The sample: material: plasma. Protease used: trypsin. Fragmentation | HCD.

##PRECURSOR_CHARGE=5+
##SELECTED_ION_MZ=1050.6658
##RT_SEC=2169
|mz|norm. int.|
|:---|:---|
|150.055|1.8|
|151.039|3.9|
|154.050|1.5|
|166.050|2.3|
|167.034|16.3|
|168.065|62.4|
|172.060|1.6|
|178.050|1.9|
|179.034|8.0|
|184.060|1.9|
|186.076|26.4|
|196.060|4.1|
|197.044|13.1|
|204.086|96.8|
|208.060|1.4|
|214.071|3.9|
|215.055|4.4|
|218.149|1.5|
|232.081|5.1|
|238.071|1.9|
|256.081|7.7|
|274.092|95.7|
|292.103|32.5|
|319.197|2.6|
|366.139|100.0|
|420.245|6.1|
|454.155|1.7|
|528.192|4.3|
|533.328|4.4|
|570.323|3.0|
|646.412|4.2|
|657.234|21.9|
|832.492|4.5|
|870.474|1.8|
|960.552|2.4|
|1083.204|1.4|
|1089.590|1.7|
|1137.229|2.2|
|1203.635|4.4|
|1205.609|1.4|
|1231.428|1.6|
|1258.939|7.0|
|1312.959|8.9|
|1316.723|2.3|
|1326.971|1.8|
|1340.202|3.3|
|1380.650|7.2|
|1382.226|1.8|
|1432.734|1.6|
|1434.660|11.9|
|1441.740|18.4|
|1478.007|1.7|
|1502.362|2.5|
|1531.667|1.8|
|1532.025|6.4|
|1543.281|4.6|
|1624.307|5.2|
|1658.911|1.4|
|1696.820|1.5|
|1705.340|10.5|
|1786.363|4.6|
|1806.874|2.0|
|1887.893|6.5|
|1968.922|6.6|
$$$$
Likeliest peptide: MVSHHN[+2569.9046]LTTGATLINEQWLLTTAK
Conf.: 90%
Not ruled out: none
Theoretical neutral mass: 5248.2897 Da; Explained intensity: 77%; Cleavages seen: 11 of 23; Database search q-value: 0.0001; Observed mass: 5248.293 Da; Order not shown by the fragments: M1-T9, G10-L13, A23-K24
Annotated peaks:
168.065,oxonium HexNAc-2H2O
186.076,oxonium HexNAc-H2O
204.086,oxonium HexNAc
218.149,y2
274.092,oxonium NeuAc-H2O
292.103,oxonium NeuAc
319.197,y3
366.139,oxonium HexHexNAc
420.245,y4
528.192,oxonium Hex2HexNAc
533.328,y5
646.412,y6
657.234,oxonium HexHexNAcNeuAc
832.492,y7
960.552,y8
1083.204,Y3^3
1089.590,y9
1137.229,Y4^3
1203.635,y10
1316.723,y11
1340.202,Y0^2
1441.740,Y1^2
1543.281,Y2^2
1624.307,Y3^2
1658.911,y15
1705.340,Y4^2
1786.363,Y5^2